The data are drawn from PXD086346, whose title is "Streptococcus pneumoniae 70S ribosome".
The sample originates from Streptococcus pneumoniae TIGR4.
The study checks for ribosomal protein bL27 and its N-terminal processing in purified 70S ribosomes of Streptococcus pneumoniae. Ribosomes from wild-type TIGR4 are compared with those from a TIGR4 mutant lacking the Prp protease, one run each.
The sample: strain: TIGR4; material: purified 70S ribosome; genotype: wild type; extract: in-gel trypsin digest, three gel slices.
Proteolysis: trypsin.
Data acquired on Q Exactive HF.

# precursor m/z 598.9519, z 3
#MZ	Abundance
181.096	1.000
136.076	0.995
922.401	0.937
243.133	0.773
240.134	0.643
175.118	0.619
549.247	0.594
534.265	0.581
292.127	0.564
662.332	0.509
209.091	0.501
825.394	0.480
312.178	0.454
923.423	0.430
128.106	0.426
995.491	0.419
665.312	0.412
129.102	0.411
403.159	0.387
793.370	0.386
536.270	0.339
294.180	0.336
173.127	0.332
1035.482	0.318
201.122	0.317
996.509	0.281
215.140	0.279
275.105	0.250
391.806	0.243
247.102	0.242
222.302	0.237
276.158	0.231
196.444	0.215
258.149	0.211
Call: EPLEYQIEQESHHR
Chance of being right: 99%
Calculated mass: 1793.8333 Da
Error: +0.3 ppm
Explained intensity: 32%
Bond coverage: 7 of 13
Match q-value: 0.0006
Neutral mass: 1793.834 Da
Residues whose order the peaks leave open: E1-Q6, S11-H12
Marked peaks: 136.08 [imm Y]; 175.12 [y1]; 209.09 [b2-H2O]; 312.18 [y2]; 536.27 [y4]; 665.31 [y5]; 793.37 [y6]; 922.40 [y7]; 1035.48 [y8]